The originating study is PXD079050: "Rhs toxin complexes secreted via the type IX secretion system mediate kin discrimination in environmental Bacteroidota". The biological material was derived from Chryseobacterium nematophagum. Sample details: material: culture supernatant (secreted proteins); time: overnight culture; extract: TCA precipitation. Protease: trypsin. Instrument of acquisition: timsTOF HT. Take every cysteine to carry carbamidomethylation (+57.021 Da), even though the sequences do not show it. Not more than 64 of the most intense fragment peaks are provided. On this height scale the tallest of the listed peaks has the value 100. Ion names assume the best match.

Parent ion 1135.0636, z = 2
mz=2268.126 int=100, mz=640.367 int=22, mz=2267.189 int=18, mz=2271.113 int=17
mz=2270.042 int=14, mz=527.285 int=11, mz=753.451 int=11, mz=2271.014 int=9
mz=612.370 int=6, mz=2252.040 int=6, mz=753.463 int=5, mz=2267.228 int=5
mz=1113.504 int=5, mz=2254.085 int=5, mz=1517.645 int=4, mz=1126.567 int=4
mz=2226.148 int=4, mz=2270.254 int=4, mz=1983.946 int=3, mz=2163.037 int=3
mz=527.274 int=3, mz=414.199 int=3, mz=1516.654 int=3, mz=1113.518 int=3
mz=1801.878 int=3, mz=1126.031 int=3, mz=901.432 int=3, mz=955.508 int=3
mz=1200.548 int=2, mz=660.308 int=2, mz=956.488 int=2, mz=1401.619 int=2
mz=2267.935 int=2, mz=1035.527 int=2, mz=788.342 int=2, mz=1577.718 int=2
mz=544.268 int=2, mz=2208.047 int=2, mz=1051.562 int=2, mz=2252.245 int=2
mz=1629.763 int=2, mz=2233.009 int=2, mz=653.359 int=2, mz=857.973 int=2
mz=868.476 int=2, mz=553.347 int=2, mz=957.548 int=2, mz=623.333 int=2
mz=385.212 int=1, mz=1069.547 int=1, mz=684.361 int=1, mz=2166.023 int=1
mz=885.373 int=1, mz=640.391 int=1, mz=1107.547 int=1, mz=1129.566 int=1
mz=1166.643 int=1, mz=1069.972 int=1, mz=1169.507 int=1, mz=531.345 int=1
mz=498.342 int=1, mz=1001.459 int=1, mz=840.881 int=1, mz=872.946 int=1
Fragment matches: 544.268 [y4], 788.342 [y6 +ED], 901.432 [y7 +L], 1113.504 [y9 +PD], 1200.548 [y10 +S], 1401.619 [y12 +SN], 1516.654 [y13 +D], 1983.946 [y17], 414.199 [b4], 527.285 [b5 +L], 640.367 [b6 +L], 753.451 [b7 +I], 868.476 [b8 +D], 955.508 [b9 +S], 1069.547 [b10 +N], 623.333 [b6-NH3], 1051.562 [b10-H2O], 612.370 [a6], 1126.031 [prec-H2O 2+], 1517.645 [y13 iso1]
Candidate: DAVQLLIDSNSPDLEDSFYK
Certainty: 90%
Calculated mass: 2268.0798 Da; Precursor error: +14.5 ppm; Share of listed intensity explained: 27%; Observed mass: 2268.113 Da; Residues whose order the peaks leave open: D1-V3, P12-D13, E15-D16, S17-K20